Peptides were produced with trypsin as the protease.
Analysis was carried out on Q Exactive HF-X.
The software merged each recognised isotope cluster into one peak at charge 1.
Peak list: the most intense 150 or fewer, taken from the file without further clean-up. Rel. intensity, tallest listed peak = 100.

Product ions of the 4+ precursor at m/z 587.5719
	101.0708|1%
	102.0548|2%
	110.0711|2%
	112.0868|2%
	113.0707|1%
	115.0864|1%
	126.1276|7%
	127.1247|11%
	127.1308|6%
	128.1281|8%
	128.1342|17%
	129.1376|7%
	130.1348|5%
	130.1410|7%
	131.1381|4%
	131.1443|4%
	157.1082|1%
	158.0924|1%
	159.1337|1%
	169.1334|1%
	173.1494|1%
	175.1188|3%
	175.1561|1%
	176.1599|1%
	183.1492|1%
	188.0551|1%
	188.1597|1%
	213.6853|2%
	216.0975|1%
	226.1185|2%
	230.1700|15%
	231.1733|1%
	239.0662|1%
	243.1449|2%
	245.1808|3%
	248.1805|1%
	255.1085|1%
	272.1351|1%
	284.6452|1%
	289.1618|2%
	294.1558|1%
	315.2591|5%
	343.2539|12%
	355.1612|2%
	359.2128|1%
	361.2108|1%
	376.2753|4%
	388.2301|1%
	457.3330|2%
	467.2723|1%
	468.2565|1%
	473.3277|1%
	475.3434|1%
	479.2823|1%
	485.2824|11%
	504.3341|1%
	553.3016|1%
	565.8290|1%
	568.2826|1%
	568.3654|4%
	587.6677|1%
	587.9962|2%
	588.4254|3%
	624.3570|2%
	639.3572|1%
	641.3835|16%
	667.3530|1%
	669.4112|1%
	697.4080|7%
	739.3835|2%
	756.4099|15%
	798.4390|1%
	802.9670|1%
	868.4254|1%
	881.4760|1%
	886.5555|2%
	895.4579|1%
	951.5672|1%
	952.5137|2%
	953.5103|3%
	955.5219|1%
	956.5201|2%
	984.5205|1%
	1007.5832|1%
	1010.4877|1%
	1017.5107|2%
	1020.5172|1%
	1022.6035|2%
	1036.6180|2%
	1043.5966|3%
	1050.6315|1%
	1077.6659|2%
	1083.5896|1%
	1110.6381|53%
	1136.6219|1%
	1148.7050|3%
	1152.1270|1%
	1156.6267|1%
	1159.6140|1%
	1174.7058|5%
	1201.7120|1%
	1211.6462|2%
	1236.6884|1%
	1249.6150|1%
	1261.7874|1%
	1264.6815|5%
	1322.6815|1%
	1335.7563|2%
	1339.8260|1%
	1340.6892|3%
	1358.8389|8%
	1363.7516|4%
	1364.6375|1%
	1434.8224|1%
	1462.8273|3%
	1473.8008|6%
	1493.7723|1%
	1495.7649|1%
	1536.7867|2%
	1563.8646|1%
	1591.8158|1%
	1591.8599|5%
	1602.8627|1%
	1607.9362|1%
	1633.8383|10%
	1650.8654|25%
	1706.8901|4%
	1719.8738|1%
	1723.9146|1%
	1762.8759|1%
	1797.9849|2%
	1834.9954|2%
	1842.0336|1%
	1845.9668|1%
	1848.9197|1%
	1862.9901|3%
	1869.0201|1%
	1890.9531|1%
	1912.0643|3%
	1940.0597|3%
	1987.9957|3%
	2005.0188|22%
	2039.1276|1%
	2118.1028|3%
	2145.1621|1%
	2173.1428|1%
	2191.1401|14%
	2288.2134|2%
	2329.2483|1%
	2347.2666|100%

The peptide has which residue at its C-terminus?
Arginine, R.

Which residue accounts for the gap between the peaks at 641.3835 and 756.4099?
A residue mass of 115.0269, that of aspartate (D), matches the observed gap of 115.0264.

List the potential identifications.
1. (tmt)-LPQEPGREQVVEDRPVGGR	99%

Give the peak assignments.
2347.2666,precursor
1650.8654,y15
2005.0188,y18
128.1342,tag reporter
641.3835,y6
756.4099,y7
230.1700,intact tag
343.2539,b1
127.1247,tag reporter
485.2824,y5
1633.8383,y15-NH3
128.1281,tag reporter
130.1410,tag reporter
126.1276,tag reporter
697.4080,b4
129.1376,tag reporter
127.1308,tag reporter
1264.6815,b9
315.2591,a1
1591.8599,b12
130.1348,tag reporter
568.3654,b3
1706.8901,b13
131.1381,tag reporter
131.1443,tag reporter
1363.7516,b10
1862.9901,b14
175.1188,y1
1340.6892,y12
1987.9957,y18-NH3
1462.8273,b11
102.0548,immonium E
624.3570,y6-NH3
112.0868,immonium R-NH3
1536.7867,y14-NH3
355.1612,internal PQE
289.1618,y3
739.3835,y7-NH3
1335.7563,a10
1834.9954,a14
243.1449,y5(2+)
1211.6462,y11
2173.1428,b18
868.4254,y8-NH3
1083.5896,y10
669.4112,a4
1007.5832,b7
158.0924,y1-NH3
272.1351,y3-NH3
1136.6219,b8
1762.8759,y16-NH3
984.5205,y9
388.2301,y4
1322.6815,y12-H2O
231.1733,intact tag iso1
1236.6884,a9
101.0708,immonium Q
1563.8646,a12
468.2565,y5-NH3
2145.1621,a18
1434.8224,a11
568.2826,internal PGREQ
1845.9668,b14-NH3
157.1082,y1-H2O
1890.9531,y17-NH3
667.3530,internal PGREQV

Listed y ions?
y1, y3, y4, y5, y6, y7, y9, y10, y11, y12, y15 and y18.

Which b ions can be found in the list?
b1, b3, b4, b7, b8, b9, b10, b11, b12, b13, b14 and b18.

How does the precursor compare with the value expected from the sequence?
theoretical_mz=587.5725; error=-0.9 ppm.